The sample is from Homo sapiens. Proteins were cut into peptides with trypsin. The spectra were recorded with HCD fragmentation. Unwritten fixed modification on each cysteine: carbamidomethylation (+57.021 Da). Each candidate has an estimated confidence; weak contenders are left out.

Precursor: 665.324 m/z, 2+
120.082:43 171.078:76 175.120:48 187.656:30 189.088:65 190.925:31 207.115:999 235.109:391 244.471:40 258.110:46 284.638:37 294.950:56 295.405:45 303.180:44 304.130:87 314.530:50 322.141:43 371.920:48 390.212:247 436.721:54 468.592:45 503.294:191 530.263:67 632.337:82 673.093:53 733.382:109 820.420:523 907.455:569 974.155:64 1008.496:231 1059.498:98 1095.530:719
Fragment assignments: 207.115 -> a2, 1095.530 -> y10, 907.455 -> y8, 820.420 -> y7, 235.109 -> b2, 390.212 -> y3, 1008.496 -> y9, 503.294 -> y4, 733.382 -> y6, 304.130 -> b3-18, 632.337 -> y5, 171.078 -> int ST-18, 189.088 -> int ST, 175.120 -> y1, 303.180 -> y2, 322.141 -> b3, 120.082 -> imm(F)
Sequence: SFSTSSTELSQR
Chance of being right: 99%
Mods: none
Formula: C54H88N16O23
Calculated mass: 1328.6208 Da
Intensity explained: 85%
Cleavages seen: 10 of 11
Observed mass: 1328.633 Da
Stretches of unproven order: S1-F2